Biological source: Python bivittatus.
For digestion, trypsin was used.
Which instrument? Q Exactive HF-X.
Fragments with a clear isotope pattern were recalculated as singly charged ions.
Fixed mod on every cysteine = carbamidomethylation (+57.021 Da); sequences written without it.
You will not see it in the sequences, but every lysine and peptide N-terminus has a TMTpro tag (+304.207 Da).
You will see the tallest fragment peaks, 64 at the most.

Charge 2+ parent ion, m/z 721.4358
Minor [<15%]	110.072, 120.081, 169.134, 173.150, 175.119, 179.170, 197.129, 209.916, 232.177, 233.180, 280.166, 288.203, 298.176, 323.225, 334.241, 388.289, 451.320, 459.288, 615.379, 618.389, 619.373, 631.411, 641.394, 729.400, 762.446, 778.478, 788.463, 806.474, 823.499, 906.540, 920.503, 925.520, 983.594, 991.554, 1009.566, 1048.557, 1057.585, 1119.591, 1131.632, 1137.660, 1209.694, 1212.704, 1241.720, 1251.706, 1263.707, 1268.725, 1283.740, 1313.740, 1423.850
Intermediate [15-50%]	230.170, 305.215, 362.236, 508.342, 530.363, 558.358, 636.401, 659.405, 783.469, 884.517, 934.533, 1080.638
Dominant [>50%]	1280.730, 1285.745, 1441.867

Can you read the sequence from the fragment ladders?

The uncharged mass of the precursor at m/z 721.4358 (2+) is 1440.857 Da.

The y series goes from the C-terminus, and its starting value is water plus a proton (19.018):
y1 451.320: +432.302 = K(+304.21)
y2 508.342: +57.022 = G
y3 636.401: +128.059 = Q
y4 783.469: +147.068 = F
y5 884.517: +101.048 = T
y6 983.594: +99.077 = V
y7 1080.638: +97.044 = P
Gap between the last y ion and the whole peptide (MH+): 361.23 = G with the terminal +304.21

b-ion ladder, read starting at the N-terminus, from a single proton (1.007):
b1 362.236: +361.229 = G with the terminal +304.21
b2 459.288: +97.052 = P
b3 558.358: +99.070 = V
b4 659.405: +101.047 = T
b5 806.474: +147.069 = F
b6 934.533: +128.059 = Q
b7 991.554: +57.021 = G
What remains between the final b ion and the whole peptide (MH+, less water)? 432.30 = K(+304.21)

Record: peptide GPVTFQGK, matched; mass 1440.859 Da, calculated.

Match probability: 99%
Fragment annotation: 120.081 = immonium F | 280.166 = int(PVT-H2O) | 298.176 = int(PVT) | 305.215 = cleaved tag | 334.241 = a1 | 362.236 = b1 | 451.320 = y1 | 459.288 = b2 | 508.342 = y2 | 530.363 = a3 | 558.358 = b3 | 618.389 = y3-H2O | 619.373 = y3-NH3 | 631.411 = a4 | 636.401 = y3 | 641.394 = b4-H2O | 659.405 = b4 | 778.478 = a5 | 783.469 = y4 | 788.463 = b5-H2O | 806.474 = b5 | 884.517 = y5 | 906.540 = a6 | 934.533 = b6 | 983.594 = y6 | 991.554 = b7 | 1080.638 = y7 | 1441.867 = prec